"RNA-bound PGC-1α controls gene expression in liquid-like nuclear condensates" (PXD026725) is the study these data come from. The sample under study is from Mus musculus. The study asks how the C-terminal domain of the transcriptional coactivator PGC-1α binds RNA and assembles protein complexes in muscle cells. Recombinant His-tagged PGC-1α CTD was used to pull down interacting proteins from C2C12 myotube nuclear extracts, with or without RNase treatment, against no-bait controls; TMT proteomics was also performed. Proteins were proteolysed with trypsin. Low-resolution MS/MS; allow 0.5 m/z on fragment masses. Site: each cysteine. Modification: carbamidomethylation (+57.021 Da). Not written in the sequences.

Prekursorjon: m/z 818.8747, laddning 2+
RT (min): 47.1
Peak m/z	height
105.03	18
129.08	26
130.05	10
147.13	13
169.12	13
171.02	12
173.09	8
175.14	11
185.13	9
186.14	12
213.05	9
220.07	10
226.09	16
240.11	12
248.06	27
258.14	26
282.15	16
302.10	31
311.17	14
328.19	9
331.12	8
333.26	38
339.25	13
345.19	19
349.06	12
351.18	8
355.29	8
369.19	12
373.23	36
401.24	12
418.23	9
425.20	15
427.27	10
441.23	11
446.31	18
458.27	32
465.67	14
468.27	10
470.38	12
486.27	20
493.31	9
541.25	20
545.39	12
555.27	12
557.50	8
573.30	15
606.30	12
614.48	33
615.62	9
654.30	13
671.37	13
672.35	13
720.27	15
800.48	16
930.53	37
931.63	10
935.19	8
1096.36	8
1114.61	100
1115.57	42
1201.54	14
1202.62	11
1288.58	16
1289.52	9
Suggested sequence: SCTSSPSPLNLCSAR, 0.99
Mods: only the fixed ones; Formula: C64H109N21O25S2; Theoretical neutral mass: 1635.7345 Da; Precursor error: +0.2 ppm; Intensity explained: 38%; Cleavages seen: 10 of 14; From protein: Zinc finger E-box-binding homeobox 1 (Zeb1, Q64318); Residues: 678-692; Species: Mus musculus; Measured neutral mass: 1635.735 Da
Fragment ions: [(175.14, "y1"), (220.07, "a2"), (248.06, "b2"), (331.12, "b3-H2O"), (333.26, "y3"), (349.06, "b3"), (418.23, "b4-H2O"), (465.67, "y8++"), (493.31, "y4"), (606.30, "y5"), (720.27, "y6"), (930.53, "y8"), (931.63, "y8 13C"), (1114.61, "y10"), (1115.57, "y10 13C"), (1201.54, "y11"), (1202.62, "y11 13C"), (1288.58, "y12"), (1289.52, "y12 13C")]